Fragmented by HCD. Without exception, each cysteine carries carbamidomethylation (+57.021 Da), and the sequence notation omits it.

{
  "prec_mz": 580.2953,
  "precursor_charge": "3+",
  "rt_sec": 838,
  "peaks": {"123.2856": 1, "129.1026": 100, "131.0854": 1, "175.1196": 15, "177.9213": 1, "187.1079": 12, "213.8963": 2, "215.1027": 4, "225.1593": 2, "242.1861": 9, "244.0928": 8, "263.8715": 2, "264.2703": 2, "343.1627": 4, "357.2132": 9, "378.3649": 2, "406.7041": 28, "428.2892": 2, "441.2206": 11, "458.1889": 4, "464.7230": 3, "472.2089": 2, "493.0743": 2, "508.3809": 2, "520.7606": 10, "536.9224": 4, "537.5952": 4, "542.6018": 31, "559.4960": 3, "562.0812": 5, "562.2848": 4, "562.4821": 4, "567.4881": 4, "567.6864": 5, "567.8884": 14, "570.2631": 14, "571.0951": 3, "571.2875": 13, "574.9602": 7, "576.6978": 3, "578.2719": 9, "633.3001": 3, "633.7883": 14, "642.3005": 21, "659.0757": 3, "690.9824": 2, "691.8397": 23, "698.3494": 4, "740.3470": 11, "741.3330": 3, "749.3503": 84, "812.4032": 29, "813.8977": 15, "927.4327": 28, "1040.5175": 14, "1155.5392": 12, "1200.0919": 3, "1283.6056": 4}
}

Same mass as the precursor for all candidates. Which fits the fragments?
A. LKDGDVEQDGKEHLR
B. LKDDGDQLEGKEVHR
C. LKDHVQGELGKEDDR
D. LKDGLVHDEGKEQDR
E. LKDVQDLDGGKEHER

Chosen: E (LKDVQDLDGGKEHER).

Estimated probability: 99%
Fragment annotation: 175.1196 -> y_1+; 187.1079 -> int(DV-CO); 215.1027 -> int(DV); 225.1593 -> b_2-NH3+; 242.1861 -> b_2+; 244.0928 -> int(QD); 343.1627 -> int(DVQ); 357.2132 -> b_3+; 406.7041 -> y_7++; 441.2206 -> y_3+; 458.1889 -> int(DVQD); 520.7606 -> y_9++; 542.6018 -> y_14+++; 570.2631 -> y_4+; 578.2719 -> y_10++; 633.3001 -> y_11-H2O++; 633.7883 -> y_11-NH3++; 642.3005 -> y_11++; 691.8397 -> y_12++; 698.3494 -> y_5+; 740.3470 -> y_13-H2O++; 749.3503 -> y_13++; 812.4032 -> y_7+; 927.4327 -> y_8+; 1040.5175 -> y_9+; 1155.5392 -> y_10+; 1283.6056 -> y_11+